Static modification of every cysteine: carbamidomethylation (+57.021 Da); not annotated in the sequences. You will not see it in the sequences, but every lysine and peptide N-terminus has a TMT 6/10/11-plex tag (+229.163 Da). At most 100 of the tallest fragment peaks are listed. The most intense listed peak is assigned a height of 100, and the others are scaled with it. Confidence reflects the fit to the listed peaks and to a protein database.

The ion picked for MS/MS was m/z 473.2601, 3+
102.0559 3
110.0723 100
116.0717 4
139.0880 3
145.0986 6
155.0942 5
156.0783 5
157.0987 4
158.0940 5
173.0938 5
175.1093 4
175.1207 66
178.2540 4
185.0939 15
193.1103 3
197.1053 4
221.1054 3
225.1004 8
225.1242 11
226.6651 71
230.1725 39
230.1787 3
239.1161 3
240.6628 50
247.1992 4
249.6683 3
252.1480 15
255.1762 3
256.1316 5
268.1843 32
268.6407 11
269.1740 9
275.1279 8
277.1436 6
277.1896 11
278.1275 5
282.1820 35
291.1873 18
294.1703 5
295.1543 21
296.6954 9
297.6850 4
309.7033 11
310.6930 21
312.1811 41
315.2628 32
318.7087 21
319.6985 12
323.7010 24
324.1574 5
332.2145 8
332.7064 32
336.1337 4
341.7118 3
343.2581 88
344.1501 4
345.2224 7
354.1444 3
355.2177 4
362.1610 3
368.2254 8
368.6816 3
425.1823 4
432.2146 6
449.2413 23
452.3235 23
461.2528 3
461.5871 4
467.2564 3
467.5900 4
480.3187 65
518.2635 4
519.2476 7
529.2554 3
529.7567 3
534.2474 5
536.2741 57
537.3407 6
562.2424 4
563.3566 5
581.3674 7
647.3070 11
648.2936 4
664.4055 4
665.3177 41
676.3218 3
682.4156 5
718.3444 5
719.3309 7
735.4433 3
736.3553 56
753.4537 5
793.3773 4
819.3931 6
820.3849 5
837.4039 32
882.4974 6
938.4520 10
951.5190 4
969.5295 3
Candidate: LHTTAESHHR [very high, 99%]
Mods: only the fixed ones
Monoisotopic mass: 1416.7425 Da
Mass error: +11.2 ppm
Share of listed intensity explained: 75%
Bonds covered: 9 of 9
Protein's organism: Desulfitobacterium hafniense
Neutral mass: 1416.758 Da
Stretches of unproven order: none
Fragment matches: 175.12 y1 | 312.18 y2 | 449.24 y3 | 225.12 y3 2+ | 536.27 y4 | 268.64 y4 2+ | 665.32 y5 | 736.36 y6 | 368.68 y6 2+ | 837.40 y7 | 938.45 y8 | 343.26 b1 | 480.32 b2 | 240.66 b2 2+ | 581.37 b3 | 291.19 b3 2+ | 682.42 b4 | 341.71 b4 2+ | 753.45 b5 | 882.50 b6 | 969.53 b7 | 158.09 y1-NH3 | 294.17 y2-H2O | 295.15 y2-NH3 | 432.21 y3-NH3 | 518.26 y4-H2O | 519.25 y4-NH3 | 647.31 y5-H2O | 648.29 y5-NH3 | 324.16 y5-H2O 2+ | 718.34 y6-H2O | 719.33 y6-NH3 | 819.39 y7-H2O | 820.38 y7-NH3 | 529.26 y9-H2O 2+ | 563.36 b3-H2O | 282.18 b3-H2O 2+ | 664.41 b4-H2O | 332.71 b4-H2O 2+ | 735.44 b5-H2O | 368.23 b5-H2O 2+ | 951.52 b7-H2O | 315.26 a1 | 452.32 a2 | 467.26 prec-H2O 3+ | 145.10 int. TA-CO | 173.09 int. TA | 197.11 int. SH-CO | 221.11 int. HT-H2O | 225.10 int. SH | 239.12 int. HT | 275.13 int. HH | 336.13 int. ESH-H2O | 344.15 int. SHH-H2O | 354.14 int. ESH | 362.16 int. SHH | 425.18 int. AESH | 102.06 E immonium | 110.07 H immonium | 230.17 tag ion | 467.59 prec-H2O 3+ M+1 | 529.76 y9-H2O 2+ M+1

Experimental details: The sample originates from Desulfitobacterium hafniense DCB-2. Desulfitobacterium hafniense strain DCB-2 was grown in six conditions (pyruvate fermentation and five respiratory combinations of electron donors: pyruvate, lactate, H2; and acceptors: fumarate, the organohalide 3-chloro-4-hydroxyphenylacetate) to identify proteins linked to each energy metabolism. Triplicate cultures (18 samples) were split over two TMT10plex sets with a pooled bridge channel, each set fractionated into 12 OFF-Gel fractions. The sample was digested using trypsin. Acquisition details: instrument Orbitrap Fusion Lumos, fragmentation HCD.